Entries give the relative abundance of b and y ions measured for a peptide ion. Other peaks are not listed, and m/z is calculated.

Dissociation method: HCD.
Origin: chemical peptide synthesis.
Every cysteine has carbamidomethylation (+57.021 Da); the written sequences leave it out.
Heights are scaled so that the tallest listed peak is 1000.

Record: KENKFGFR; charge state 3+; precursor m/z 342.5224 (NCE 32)
379.21 [1000][y3] 526.28 [640][y4] 175.12 [290][y1] 322.19 [110][y2] 654.37 [80][y5] 372.19 [50][b3] 327.69 [30][y5²⁺] 384.71 [20][y6²⁺]
500.28 [20][b4] 768.42 [20][y6] 263.64 [10][y4²⁺]

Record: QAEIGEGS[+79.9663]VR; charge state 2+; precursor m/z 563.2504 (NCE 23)
684.27 [1000][y6] 329.15 [250][b3] 797.36 [240][y7] 498.21 [230][y4] 200.10 [170][b2] 399.18 [160][y7²⁺] 926.40 [160][y8] 175.12 [110][y1]
442.23 [110][b4] 274.19 [100][y2] 627.25 [100][y5]

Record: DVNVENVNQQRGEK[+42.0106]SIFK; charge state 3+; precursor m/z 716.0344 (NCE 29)
859.94 [1000][y14²⁺] 966.50 [450][y16²⁺] 795.42 [400][y13²⁺] 329.15 [390][b3] 909.48 [320][y15²⁺] 215.10 [300][b2] 688.87 [240][y11²⁺] 294.18 [170][y2]
738.40 [120][y12²⁺] 428.21 [80][b4] 147.11 [70][y1] 494.30 [40][y4] 567.82 [40][y9²⁺] 631.85 [40][y10²⁺] 664.40 [30][y5] 407.27 [20][y3]
503.79 [20][y8²⁺] 557.26 [20][b5] 770.37 [20][b7] 850.47 [20][y7] 1376.73 [10][y11]

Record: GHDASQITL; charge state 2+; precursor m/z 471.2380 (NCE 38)
596.24 [1000][b6] 233.15 [900][y2] 195.09 [860][b2] 310.11 [780][b3] 381.15 [690][b4] 132.10 [540][y1] 468.18 [510][b5] 709.33 [140][b7]
405.69 [40][b8²⁺]

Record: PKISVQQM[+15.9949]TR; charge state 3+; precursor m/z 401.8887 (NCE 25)
551.26 [1000][y4] 423.20 [500][y3] 276.17 [310][y2] 679.32 [240][y5] 525.34 [160][b5] 553.80 [160][y9²⁺] 226.15 [150][b2] 327.20 [140][b6²⁺]
426.27 [140][b4] 263.17 [110][b5²⁺] 340.16 [100][y5²⁺] 653.40 [100][b6] 175.12 [90][y1] 339.24 [80][b3] 276.13 [60][y4²⁺] 391.23 [50][b7²⁺]
489.76 [30][y8²⁺] 865.42 [30][y7] 212.10 [20][y3²⁺] 389.70 [20][y6²⁺] 778.39 [20][y6] 781.46 [20][b7] 464.75 [10][b8²⁺]

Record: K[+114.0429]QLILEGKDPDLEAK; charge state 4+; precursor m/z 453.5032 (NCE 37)
672.36 [1000][y6] 484.29 [930][b3] 218.15 [460][y2] 371.20 [380][b2] 787.38 [360][y7] 147.11 [280][y1] 460.28 [270][y4] 597.37 [240][b4]
972.50 [240][y9] 347.19 [110][y3] 486.75 [110][y9²⁺] 551.27 [90][y10²⁺] 575.30 [90][y5] 607.82 [80][y11²⁺] 1101.54 [60][y10] 458.24 [40][y8²⁺]
710.46 [30][b5]

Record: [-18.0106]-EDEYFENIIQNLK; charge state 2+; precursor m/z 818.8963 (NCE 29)
519.17 [1000][b4] 615.38 [960][y5] 971.55 [790][y8] 842.51 [700][y7] 502.30 [620][y4] 356.11 [550][b3] 1118.62 [500][y9] 374.24 [470][y3]
1022.41 [380][b8] 666.24 [360][b5] 728.47 [270][y6] 147.11 [210][y1] 260.20 [150][y2] 795.28 [140][b6] 227.07 [100][b2] 909.33 [70][b7]
486.28 [40][y8²⁺] 559.81 [40][y9²⁺] 641.35 [30][y10²⁺] 1281.68 [30][y10] 1490.68 [30][b12] 1135.49 [10][b9]

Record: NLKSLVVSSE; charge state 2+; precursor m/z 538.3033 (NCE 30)
235.09 [1000][y2] 148.06 [720][y1] 655.41 [690][b6] 754.48 [430][b7] 322.12 [370][y3] 848.47 [160][y8] 556.35 [140][b5] 228.13 [110][b2]
841.51 [110][b8] 421.19 [90][y4] 377.74 [80][b7²⁺] 481.28 [80][y9²⁺]

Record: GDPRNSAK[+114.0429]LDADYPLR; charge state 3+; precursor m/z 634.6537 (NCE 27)
849.41 [1000][y7] 734.38 [550][y6] 548.32 [510][y4] 962.49 [480][y8] 663.35 [390][y5] 470.73 [320][b8²⁺] 385.26 [250][y3] 527.28 [200][b9²⁺]
698.32 [200][b7] 865.45 [200][y14²⁺] 584.79 [130][b10²⁺] 602.82 [120][y9²⁺] 940.46 [100][b8] 175.12 [70][y1] 173.06 [50][b2] 620.31 [50][b11²⁺]
677.82 [50][b12²⁺] 481.75 [40][y8²⁺] 759.35 [40][b13²⁺] 627.28 [30][b6] 349.66 [20][b7²⁺] 426.21 [20][b4] 1204.63 [20][y9] 540.25 [10][b5]
816.93 [10][y13²⁺] 864.42 [10][b15²⁺]

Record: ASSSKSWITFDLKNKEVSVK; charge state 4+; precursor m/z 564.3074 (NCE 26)
699.38 [1000][y18³⁺] 704.40 [939][y12²⁺] 728.40 [636][y19³⁺] 653.87 [394][y11²⁺] 159.08 [242][b2] 734.35 [242][b7] 469.93 [212][y12³⁺] 522.82 [212][y9²⁺]
580.34 [212][y10²⁺] 670.37 [151][y17³⁺] 147.11 [121][y1] 760.94 [91][y13²⁺] 847.43 [91][b8] 897.49 [91][y15²⁺] 436.25 [61][y11³⁺] 507.63 [61][y13³⁺]
641.36 [61][y16³⁺] 367.68 [30][b7²⁺] 432.28 [30][y4] 466.28 [30][y8²⁺] 474.74 [30][b9²⁺] 548.28 [30][b10²⁺] 853.98 [30][y14²⁺]

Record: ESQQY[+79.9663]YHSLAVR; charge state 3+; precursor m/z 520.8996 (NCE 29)
544.75 [1000][y8²⁺] 545.34 [690][y5] 608.78 [370][y9²⁺] 345.22 [250][y3] 423.24 [230][y7²⁺] 341.70 [220][y6²⁺] 458.31 [210][y4] 682.40 [190][y6]
175.12 [170][y1] 845.46 [100][y7] 716.32 [90][y11²⁺] 274.19 [70][y2] 217.08 [60][b2] 1088.49 [50][y8] 672.81 [10][y10²⁺]

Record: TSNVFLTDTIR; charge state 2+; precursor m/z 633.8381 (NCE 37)
865.48 [1000][y7] 718.41 [450][y6] 389.25 [280][y3] 605.33 [280][y5] 303.13 [220][b3] 964.55 [190][y8] 175.12 [140][y1] 1078.59 [110][y9]
189.09 [100][b2] 402.20 [70][b4] 504.28 [70][y4] 288.20 [30][y2] 1165.62 [10][y10]